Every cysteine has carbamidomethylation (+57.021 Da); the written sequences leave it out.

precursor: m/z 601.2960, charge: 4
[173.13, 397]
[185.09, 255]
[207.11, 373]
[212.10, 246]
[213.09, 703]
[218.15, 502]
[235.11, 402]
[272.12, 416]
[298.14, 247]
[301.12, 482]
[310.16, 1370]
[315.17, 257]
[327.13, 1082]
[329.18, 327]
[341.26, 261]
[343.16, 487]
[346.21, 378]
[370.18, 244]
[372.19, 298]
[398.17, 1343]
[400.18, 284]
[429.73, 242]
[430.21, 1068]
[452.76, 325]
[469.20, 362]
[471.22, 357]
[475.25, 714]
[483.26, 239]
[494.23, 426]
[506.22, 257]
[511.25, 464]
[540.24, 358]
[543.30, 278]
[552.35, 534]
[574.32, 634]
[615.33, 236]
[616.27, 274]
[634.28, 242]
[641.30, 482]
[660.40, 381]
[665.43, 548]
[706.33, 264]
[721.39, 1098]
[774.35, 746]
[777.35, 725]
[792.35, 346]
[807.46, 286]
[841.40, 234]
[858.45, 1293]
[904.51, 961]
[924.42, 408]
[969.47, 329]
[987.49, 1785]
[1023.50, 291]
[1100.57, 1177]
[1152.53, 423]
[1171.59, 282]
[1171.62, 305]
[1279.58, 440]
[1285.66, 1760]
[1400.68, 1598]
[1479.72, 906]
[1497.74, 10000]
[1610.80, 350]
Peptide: GAN[Deamidated]GVAYASLPDNAIEHFVEQAK, very likely, 95%
Mods: deamidation on N3 | Molecular formula: C106H160N28O36 | Monoisotopic mass: 2401.1550 Da | Precursor error: -0.0 ppm | Share of listed intensity explained: 70% | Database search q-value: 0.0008 | Residues the ladder does not order: G1-G4, A8-S9, A22-K23
Peak annotations:
y2 218.15
y3 346.21
y4 475.25
y5 574.32
y6 721.39
y7 858.45
y7²⁺ 429.73
y8 987.49
y9 1100.57
y10 1171.62
y11 1285.66
y12 1400.68
y13 1497.74
b4 301.12
b5 400.18
b6 471.22
b7 634.28
b9 792.35
b17²⁺ 841.40
y3-NH3 329.18
y13-H2O 1479.72
b7-H2O 616.27
b9-H2O 774.35
a5 372.19
int(PD-CO) 185.09
int(AY-CO) 207.11
int(PD) 213.09
int(AY) 235.11
int(N[Deamidated]GV) 272.12
int(PDN) 327.13
int(AN[Deamidated]GV) 343.16
int(PDNA) 398.17
int(PDNAI) 511.25

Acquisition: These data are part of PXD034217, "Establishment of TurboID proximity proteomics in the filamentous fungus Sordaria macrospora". The biological material was derived from Sordaria macrospora. Sample conditions: material: mycelium; medium: Sordaria Westergaard's medium with 50 nM biotin and 40 mg/L arginine; time: 4 days growth; treatment: biotin boost 10 µM, 30 min; extract: biotin affinity purification (Strep-Tactin). Proteins were digested with trypsin. Instrument for these spectra: Q Exactive HF. These are deconvoluted peaks, so an ion of higher charge, the precursor included, can appear at its 1+ m/z.